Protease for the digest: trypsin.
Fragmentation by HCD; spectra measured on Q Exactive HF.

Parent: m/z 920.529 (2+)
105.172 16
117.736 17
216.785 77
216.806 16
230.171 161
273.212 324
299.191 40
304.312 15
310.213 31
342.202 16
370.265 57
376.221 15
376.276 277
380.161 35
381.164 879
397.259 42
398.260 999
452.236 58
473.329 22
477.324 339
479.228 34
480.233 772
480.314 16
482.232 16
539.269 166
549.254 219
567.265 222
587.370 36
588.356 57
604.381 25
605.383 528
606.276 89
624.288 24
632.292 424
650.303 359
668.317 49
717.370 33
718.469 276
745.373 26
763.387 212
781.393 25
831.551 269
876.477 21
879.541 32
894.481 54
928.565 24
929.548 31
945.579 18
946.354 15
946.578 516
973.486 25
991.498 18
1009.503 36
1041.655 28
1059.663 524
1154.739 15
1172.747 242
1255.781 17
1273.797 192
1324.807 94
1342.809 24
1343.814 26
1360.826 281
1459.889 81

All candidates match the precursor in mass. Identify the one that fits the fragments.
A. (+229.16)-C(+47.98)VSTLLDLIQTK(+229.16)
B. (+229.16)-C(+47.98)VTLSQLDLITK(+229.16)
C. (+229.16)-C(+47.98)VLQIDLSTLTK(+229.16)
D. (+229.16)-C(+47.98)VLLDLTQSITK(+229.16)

Chosen: A ((+229.16)-C(+47.98)VSTLLDLIQTK(+229.16)).

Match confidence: 0.90
Annotation:
376.276	y1
477.324	y2
605.383	y3
718.469	y4
831.551	y5
946.578	y6
1059.663	y7
1172.747	y8
1273.797	y9
1360.826	y10
1459.889	y11
381.164	b1
480.233	b2
567.265	b3
668.317	b4
781.393	b5
894.481	b6
1009.503	b7
587.370	y3-H2O
588.356	y3-NH3
928.565	y6-H2O
929.548	y6-NH3
1041.655	y7-H2O
1154.739	y8-H2O
1255.781	y9-H2O
1342.809	y10-H2O
549.254	b3-H2O
650.303	b4-H2O
763.387	b5-H2O
876.477	b6-H2O
991.498	b7-H2O
452.236	a2
539.269	a3
342.202	int(LLD)
230.171	cleaved tag
1343.814	y10-H2O isotope